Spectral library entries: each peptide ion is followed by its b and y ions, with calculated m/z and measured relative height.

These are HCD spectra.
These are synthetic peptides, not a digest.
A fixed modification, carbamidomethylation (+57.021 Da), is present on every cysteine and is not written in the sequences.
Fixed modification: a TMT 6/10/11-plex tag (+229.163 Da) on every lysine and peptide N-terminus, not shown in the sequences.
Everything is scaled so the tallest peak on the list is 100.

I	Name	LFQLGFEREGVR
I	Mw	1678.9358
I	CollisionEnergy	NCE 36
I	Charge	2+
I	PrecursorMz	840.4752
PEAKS
- (175.119, 82%) y1
- (274.187, 4%) y2
- (331.209, 68%) y3
- (343.254, 100%) b1
- (460.251, 29%) y4
- (490.323, 52%) b2
- (610.853, 4%) b8++
- (616.353, 27%) y5
- (618.381, 61%) b3
- (669.352, 3%) y11++
- (675.374, 5%) b9++
- (703.885, 2%) b10++
- (731.465, 24%) b4
- (745.395, 7%) y6
- (753.419, 9%) b11++
- (788.487, 22%) b5
- (935.555, 13%) b6
- (949.485, 12%) y8
- (1062.569, 8%) y9
- (1064.598, 25%) b7
- (1190.628, 4%) y10
- (1220.699, 4%) b8
- (1337.696, 4%) y11
- (1349.741, 10%) b9
- (1505.831, 26%) b11
$$$$

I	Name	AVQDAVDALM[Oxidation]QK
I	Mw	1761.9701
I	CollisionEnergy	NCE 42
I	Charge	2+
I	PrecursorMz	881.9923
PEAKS
- (301.207, 100%) b1
- (376.276, 33%) y1
- (400.276, 42%) b2
- (504.334, 17%) y2
- (528.334, 16%) b3
- (643.361, 50%) b4
- (651.370, 1%) y3
- (714.398, 20%) b5
- (813.467, 8%) b6
- (928.494, 25%) b7
- (999.531, 12%) b8
- (1112.615, 4%) b9
$$$$

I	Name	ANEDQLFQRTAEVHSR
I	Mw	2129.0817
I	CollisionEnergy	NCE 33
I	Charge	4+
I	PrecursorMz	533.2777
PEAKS
- (175.119, 4%) y1
- (200.109, 10%) y3++
- (249.643, 11%) y4++
- (262.151, 7%) y2
- (301.207, 6%) b1
- (399.210, 14%) y3
- (400.206, 3%) y7++
- (410.883, 6%) y10+++
- (415.250, 25%) b2
- (448.577, 5%) y11+++
- (478.257, 5%) y8++
- (498.278, 8%) y4
- (542.286, 25%) y9++
- (544.293, 26%) b3
- (615.821, 100%) y10++
- (627.321, 5%) y5
- (659.320, 29%) b4
- (672.363, 50%) y11++
- (698.358, 2%) y6
- (736.392, 14%) y12++
- (752.391, 2%) b11++
- (787.378, 20%) b5
- (793.905, 3%) y13++
- (799.406, 2%) y7
- (816.913, 9%) b12++
- (866.447, 2%) b13++
- (900.462, 3%) b6
$$$$

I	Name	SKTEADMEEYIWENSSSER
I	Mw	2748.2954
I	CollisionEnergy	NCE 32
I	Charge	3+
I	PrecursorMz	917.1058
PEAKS
- (175.119, 15%) y1
- (304.162, 2%) y2
- (317.202, 2%) b1
- (337.734, 3%) b2++
- (388.258, 2%) b3++
- (391.194, 3%) y3
- (452.779, 17%) b4++
- (478.226, 5%) y4
- (488.297, 7%) b5++
- (497.715, 2%) y8++
- (545.811, 100%) b6++
- (565.258, 8%) y5
- (611.331, 15%) b7++
- (674.460, 1%) b2
- (675.852, 35%) b8++
- (679.301, 26%) y6
- (740.374, 87%) b9++
- (808.343, 27%) y7
- (821.905, 60%) b10++
- (878.447, 27%) b11++
- (904.550, 2%) b4
- (971.487, 2%) b12++
- (975.588, 2%) b5
- (994.422, 48%) y8
- (1036.008, 3%) b13++
- (1090.615, 3%) b6
- (1107.506, 14%) y9
- (1221.655, 1%) b7
- (1270.570, 6%) y10
- (1288.099, 3%) b18++
- (1399.612, 4%) y11
- (1479.740, 2%) b9
- (1528.655, 2%) y12
- (1659.696, 2%) y13
$$$$

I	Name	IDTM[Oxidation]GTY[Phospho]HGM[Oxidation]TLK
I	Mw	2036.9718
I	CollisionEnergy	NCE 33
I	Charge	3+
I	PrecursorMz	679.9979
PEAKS
- (343.254, 16%) b1
- (376.276, 100%) y1
- (458.281, 55%) b2
- (466.265, 62%) y6++
- (489.360, 57%) y2
- (587.780, 10%) y7++
- (590.407, 53%) y3
- (622.765, 51%) b8++
- (651.275, 63%) b9++
- (666.815, 17%) y9++
- (706.364, 13%) b4
- (724.793, 22%) b10++
- (737.443, 17%) y4
- (790.856, 21%) y11++
- (794.464, 69%) y5
- (864.433, 17%) b6
- (1107.463, 23%) b7
$$$$

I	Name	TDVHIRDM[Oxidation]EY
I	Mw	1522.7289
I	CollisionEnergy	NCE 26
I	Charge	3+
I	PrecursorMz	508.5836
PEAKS
- (182.081, 22%) y1
- (341.690, 19%) b4++
- (398.232, 1%) b5++
- (446.245, 100%) b2
- (458.159, 2%) y3
- (476.282, 4%) b6++
- (490.219, 21%) y7++
- (533.796, 14%) b7++
- (539.753, 63%) y8++
- (545.313, 32%) b3
- (607.313, 16%) b8++
- (671.835, 63%) b9++
- (682.372, 5%) b4
- (729.287, 13%) y5
- (842.371, 34%) y6
- (979.430, 3%) y7
$$$$

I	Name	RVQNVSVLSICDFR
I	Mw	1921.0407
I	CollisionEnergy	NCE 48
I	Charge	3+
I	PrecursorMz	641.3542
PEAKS
- (175.119, 36%) y1
- (193.639, 8%) b1++
- (243.174, 1%) b2++
- (307.203, 7%) b3++
- (322.187, 100%) y2
- (364.224, 25%) b4++
- (386.271, 7%) b1
- (413.758, 10%) b5++
- (437.214, 3%) y3
- (457.274, 28%) b6++
- (485.340, 8%) b2
- (506.809, 9%) b7++
- (563.351, 3%) b8++
- (597.245, 4%) y4
- (606.867, 1%) b9++
- (613.398, 3%) b3
- (727.441, 7%) b4
- (797.361, 6%) y6
- (826.510, 1%) b5
- (910.445, 3%) y7
- (913.542, 4%) b6
- (1012.610, 2%) b7
- (1096.546, 2%) y9
$$$$